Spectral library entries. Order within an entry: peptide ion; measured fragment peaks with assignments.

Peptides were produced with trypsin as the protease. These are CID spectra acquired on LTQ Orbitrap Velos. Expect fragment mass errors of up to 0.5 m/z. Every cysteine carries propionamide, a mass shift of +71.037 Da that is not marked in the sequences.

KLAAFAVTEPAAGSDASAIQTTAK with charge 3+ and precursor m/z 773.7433
420.28   13 y4, 531.32   9 b5, 548.28   27 y5, 573.21   11, 586.11   12 b12 2+, 602.40   10, 610.84   12 y13 2+, 614.59   9 b13 2+, 661.36   47 y6, 662.47   11 y6 M+1
686.14   24, 694.73   22, 695.41   24, 701.45   19 b7, 712.37   8, 715.55   41 b15 2+, 732.46   37 y7, 733.54   16 y7 M+1, 742.15   19, 750.78   21
751.53   22, 753.53   9, 755.65   17, 759.04   46, 759.85   10, 761.66   19, 762.27   38, 794.43   10 b17 2+, 801.51   11, 802.48   9
812.27   16, 814.71   10, 819.50   42 y8, 820.85   37 b18-H2O 2+, 821.65   17, 823.56   20, 830.19   26 b18 2+, 831.01   10, 874.11   100, 874.99   23
886.65   37 b19 2+, 890.53   17 y9, 891.45   9 y9 M+1, 923.71   67, 924.61   10, 931.50   30 b9, 932.51   20 b9 M+1, 950.32   25, 951.14   28, 959.13   57
960.00   13, 969.31   16, 1001.31   24, 1005.46   18 y10, 1033.16   14, 1042.86   17, 1051.77   15 b22 2+, 1068.34   10, 1087.30   15 b23 2+ or y23-H2O 2+, 1099.63   13 b11
1131.61   10, 1149.63   18 y12, 1150.62   11 y12 M+1, 1170.73   12 b12
Estimated probability: 99%